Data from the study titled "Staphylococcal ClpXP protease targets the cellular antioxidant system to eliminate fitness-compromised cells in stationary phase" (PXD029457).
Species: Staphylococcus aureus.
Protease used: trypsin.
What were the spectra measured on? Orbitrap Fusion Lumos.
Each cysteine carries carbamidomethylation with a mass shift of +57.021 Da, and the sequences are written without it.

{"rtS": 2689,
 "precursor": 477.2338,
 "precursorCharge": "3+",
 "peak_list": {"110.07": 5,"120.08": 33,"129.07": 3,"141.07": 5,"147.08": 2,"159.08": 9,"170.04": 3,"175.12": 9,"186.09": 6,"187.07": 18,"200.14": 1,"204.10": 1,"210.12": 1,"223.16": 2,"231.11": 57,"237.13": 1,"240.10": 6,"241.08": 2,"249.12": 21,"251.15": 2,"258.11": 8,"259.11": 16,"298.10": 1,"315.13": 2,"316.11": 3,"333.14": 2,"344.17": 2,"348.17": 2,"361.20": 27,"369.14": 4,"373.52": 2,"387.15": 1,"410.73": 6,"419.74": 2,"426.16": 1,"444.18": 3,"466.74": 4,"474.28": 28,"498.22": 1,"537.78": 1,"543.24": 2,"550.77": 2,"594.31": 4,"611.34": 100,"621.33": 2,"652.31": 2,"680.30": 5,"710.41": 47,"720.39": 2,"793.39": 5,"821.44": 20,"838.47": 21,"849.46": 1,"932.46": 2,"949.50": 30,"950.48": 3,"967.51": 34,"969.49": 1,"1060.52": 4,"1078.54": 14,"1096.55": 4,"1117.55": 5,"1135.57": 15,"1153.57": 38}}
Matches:
- EFGEEQVHIWR - high
Modified residues: none | Chemical formula: C65H92N18O19 | Monoisotopic mass: 1428.6786 Da | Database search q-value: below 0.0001 | Protein match: 2,3-bisphosphoglycerate-dependent phosphoglycerate mutase (gpmA, P65708) | Location: 104-114 | Neutral mass: 1428.680 Da
Fragment assignments: 110.07 [Imm-H]; 120.08 [Imm-F]; 159.08 [internal GE-CO]; 175.12 [y1]; 187.07 [internal GE]; 223.16 [internal HI-CO]; 237.13 [internal VH]; 240.10 [internal EQ-H2O]; 249.12 [a2]; 251.15 [internal HI]; 258.11 [internal EQ]; 259.11 [b2-H2O]; 298.10 [internal GEE-H2O]; 316.11 [internal GEE]; 344.17 [y2-NH3]; 361.20 [y2]; 369.14 [internal EEQ-H2O]; 387.15 [internal EEQ]; 419.74 [y6++]; 444.18 [internal GEEQ]; 474.28 [y3]; 594.31 [y4-NH3]; 611.34 [y4]; 710.41 [y5]; 821.44 [y6-NH3]; 838.47 [y6]; 949.50 [y7-H2O]; 950.48 [y7-NH3]; 967.51 [y7]; 1078.54 [y8-H2O]; 1096.55 [y8]; 1135.57 [y9-H2O]; 1153.57 [y9]